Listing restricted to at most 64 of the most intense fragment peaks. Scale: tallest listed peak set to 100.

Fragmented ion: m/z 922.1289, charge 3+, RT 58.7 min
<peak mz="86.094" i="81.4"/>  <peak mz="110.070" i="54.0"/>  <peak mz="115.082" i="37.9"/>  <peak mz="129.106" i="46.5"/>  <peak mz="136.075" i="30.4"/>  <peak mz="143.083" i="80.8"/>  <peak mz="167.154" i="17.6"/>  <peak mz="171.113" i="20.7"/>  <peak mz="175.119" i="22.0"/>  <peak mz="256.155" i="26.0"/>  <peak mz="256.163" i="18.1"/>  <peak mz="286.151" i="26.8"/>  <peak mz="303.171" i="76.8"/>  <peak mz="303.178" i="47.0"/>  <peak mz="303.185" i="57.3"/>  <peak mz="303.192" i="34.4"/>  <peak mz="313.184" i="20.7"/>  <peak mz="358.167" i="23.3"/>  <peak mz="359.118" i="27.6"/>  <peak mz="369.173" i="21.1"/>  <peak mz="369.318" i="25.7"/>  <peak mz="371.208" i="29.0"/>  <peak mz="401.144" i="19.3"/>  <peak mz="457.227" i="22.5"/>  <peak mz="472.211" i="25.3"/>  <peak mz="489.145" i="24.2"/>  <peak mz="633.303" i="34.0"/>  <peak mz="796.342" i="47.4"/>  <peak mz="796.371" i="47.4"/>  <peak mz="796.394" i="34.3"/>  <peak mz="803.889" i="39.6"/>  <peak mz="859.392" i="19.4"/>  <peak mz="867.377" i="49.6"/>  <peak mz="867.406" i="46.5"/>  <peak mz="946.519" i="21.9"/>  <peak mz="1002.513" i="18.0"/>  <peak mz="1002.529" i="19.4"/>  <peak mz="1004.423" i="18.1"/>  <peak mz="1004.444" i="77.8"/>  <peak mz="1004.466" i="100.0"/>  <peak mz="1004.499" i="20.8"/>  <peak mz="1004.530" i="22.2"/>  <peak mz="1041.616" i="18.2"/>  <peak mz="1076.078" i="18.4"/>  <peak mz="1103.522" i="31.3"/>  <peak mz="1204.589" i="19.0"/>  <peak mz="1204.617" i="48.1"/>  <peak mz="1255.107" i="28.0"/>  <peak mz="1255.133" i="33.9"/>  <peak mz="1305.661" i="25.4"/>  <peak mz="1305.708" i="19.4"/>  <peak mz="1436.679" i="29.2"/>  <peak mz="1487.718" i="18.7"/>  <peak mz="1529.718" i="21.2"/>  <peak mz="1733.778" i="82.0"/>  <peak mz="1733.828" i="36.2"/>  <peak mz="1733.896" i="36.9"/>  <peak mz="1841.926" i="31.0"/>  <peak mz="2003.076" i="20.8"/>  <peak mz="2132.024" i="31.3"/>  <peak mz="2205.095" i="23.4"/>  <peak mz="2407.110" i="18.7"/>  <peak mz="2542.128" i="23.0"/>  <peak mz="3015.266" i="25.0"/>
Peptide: (carb)-VLDENFGIVKGLMTTVHAYTNDQR (prob. 85%)
Elemental formula: C120H190N34O39S
Calculated mass: 2763.3650 Da
Bonds covered: 13 of 23
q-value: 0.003
Observed mass: 2763.365 Da
Fragment annotation:
m/z 86.094: imm. L/I
m/z 110.070: imm. H
m/z 136.075: imm. Y
m/z 143.083: b1
m/z 175.119: y1
m/z 256.163: b2
m/z 286.151: y2-NH3
m/z 303.178: y2
m/z 359.118: internal-DEN
m/z 633.303: y5
m/z 796.371: y6
m/z 803.889: y14++
m/z 867.406: y7
m/z 1002.513: y18++
m/z 1004.444: y8
m/z 1103.522: y9
m/z 1204.589: y10
m/z 1255.107: y22++
m/z 1436.679: y12

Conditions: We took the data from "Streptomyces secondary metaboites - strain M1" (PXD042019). Sample organism: Streptomyces globisporus. The protease here was trypsin. Instrument of acquisition: TripleTOF 5600.